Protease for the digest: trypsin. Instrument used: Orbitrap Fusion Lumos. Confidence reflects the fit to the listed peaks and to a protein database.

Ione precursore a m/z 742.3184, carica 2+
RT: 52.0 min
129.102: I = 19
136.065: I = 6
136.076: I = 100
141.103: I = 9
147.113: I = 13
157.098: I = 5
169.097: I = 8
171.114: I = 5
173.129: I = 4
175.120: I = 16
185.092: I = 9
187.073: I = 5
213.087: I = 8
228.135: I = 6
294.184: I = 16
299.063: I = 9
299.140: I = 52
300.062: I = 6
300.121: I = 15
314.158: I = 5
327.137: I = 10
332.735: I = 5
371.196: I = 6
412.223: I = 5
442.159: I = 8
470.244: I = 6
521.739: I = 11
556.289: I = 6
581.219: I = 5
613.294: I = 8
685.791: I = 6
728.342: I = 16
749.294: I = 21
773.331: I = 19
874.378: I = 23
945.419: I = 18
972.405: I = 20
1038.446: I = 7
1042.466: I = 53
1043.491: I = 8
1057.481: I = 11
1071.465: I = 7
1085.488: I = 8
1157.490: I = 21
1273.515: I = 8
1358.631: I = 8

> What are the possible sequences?
YYDPQTCGFDFK
How sure: 0.99

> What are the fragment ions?
| m/z | ion |
|---|---|
| 129.102 | y1-H2O |
| 136.076 | imm(Y) |
| 147.113 | y1 |
| 185.092 | internal DP-CO |
| 213.087 | internal DP |
| 294.184 | y2 |
| 299.140 | a2 |
| 327.137 | b2 |
| 442.159 | b3 |
| 521.739 | y9++ |
| 613.294 | y5 |
| 945.419 | y8 |
| 1042.466 | y9 |
| 1157.490 | y10 |

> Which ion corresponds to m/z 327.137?
m/z 327.137 is b2: the first 2 residues (YY), charge 1+.